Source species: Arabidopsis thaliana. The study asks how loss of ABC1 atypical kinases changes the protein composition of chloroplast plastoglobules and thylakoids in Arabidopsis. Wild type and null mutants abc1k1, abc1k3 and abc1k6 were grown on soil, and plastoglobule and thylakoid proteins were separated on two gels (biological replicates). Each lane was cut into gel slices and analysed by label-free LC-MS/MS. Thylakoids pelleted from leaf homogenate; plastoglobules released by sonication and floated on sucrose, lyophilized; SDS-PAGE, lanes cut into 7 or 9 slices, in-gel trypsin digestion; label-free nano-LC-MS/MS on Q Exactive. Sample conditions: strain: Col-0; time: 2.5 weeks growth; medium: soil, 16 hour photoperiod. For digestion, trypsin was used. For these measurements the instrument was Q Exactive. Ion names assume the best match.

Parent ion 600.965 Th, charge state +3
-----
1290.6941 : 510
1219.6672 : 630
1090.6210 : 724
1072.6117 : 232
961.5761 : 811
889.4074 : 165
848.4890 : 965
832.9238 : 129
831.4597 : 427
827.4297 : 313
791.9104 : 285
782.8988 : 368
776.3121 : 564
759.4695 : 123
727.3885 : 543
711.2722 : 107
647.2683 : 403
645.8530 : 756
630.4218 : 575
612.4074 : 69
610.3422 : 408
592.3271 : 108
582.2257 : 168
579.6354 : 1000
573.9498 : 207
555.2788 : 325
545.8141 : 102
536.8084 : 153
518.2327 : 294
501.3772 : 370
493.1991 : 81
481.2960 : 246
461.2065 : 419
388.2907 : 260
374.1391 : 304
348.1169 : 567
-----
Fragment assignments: b3 348.1169, y3 388.2907, internal ELW(+31.99) 461.2065, y7^2 481.2960, internal EYAE 493.1991, y4 501.3772, y8-H2O^2 536.8084, y8^2 545.8141, precursor-CH4SO^3 579.6354, b5 582.2257, y9^2 610.3422, y5-H2O 612.4074, y5 630.4218, y10^2 645.8530, b6-CH4SO 647.2683, b6 711.2722, y11^2 727.3885, b7-CH4SO 776.3121, y12-H2O^2 782.8988, y12^2 791.9104, y13^2 827.4297, y6-NH3 831.4597, y6 848.4890, y7 961.5761, y8-H2O 1072.6117, y8 1090.6210, y9 1219.6672, y10 1290.6941
Match: M(+15.99)AEYAEELW(+31.99)ELLKK
Match confidence: good, 90%
Elemental formula: C81H125N17O27S
Explained intensity: 88%
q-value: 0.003
Residues the ladder does not order: L12-K14